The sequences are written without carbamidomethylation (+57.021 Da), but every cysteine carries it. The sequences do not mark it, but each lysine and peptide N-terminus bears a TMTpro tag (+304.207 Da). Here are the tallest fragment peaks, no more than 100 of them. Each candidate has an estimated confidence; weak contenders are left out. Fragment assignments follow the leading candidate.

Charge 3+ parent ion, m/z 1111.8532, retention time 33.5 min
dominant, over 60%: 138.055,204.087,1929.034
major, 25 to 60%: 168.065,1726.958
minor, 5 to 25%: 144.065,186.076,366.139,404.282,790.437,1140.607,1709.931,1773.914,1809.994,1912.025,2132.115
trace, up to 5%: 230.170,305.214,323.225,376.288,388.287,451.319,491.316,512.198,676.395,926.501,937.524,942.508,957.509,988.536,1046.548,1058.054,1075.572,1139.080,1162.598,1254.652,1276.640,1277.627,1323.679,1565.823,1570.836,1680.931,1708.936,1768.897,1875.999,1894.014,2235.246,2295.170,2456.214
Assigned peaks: oxonium HexNAc fragment 138.055, oxonium HexNAc fragment 144.065, oxonium HexNAc-2H2O 168.065, oxonium HexNAc-H2O 186.076, oxonium HexNAc 204.087, intact tag 305.214, oxonium HexHexNAc 366.139, a1 376.288, b1 404.282, y1 451.319, b2 491.316, oxonium HexHexNAcFuc 512.198, b4 676.395, b5 790.437, y6 937.524, b7 988.536, b8 1075.572, b9 1162.598, b10 1276.640, y10 1323.679, Y0 1726.958, Y3 2295.170
Possible sequences: {"VSGQNPTSSN(HexNAc4Hex4Fuc1)K": "90%"}
PTMs: an N-glycan of composition HexNAc4Hex4Fuc1 on N10; Molecular formula: C122[13C]14H227N21[15N]4O69; Matched intensity: 57%; Cleavages seen: 8 of 10; Organism: Rattus norvegicus; Order not shown by the fragments: G3-Q4, P6-T7

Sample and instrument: The sample derives from Rattus norvegicus. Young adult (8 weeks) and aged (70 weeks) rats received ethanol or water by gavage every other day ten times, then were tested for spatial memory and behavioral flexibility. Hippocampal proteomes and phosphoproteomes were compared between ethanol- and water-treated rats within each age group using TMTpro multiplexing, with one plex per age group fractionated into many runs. Recorded for this sample: material: hippocampus; time: young adult (8 weeks old at start); tmt mix: ethanol gavage and water gavage rats; fraction: 1. Protease for the digest: trypsin. What were the spectra measured on? Q Exactive HF.